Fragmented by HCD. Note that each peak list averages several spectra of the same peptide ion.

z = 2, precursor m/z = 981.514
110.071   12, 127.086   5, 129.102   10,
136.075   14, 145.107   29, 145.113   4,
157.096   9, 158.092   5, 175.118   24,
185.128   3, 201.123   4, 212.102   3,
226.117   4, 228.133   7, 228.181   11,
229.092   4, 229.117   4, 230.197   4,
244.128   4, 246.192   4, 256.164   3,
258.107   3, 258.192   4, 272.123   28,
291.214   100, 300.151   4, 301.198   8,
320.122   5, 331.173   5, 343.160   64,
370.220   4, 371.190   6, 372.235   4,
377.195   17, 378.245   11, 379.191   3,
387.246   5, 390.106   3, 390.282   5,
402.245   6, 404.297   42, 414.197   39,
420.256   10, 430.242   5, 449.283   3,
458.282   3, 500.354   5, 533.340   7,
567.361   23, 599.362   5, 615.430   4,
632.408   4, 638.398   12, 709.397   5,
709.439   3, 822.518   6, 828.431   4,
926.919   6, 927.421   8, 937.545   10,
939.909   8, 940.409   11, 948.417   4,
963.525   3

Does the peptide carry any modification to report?
Yes. Mods: an iTRAQ 4-plex tag on the N-terminus, carbamidomethylation on C8 and an iTRAQ 4-plex tag on K14.

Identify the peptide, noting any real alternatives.
[+144.1021]-INNINDIC[+57.0215]NDVIEK[+144.1021]
ID confidence: near certain

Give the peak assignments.
291.214 → y1
420.256 → y2
533.340 → y3
632.408 → y4
258.192 → b1
372.235 → b2
599.362 → b4
828.431 → b6
402.245 → y2-H2O
230.197 → a1
458.282 → a3
343.160 → internal-IND
390.106 → internal-C[+57.0215]ND
145.107 → whole tag

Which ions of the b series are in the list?
b1, b2, b4 and b6.

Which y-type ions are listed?
y1, y2, y3 and y4.

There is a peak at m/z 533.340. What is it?
The annotation at m/z 533.340 is y3, which stands for the last 3 residues (IEK), charge 1+.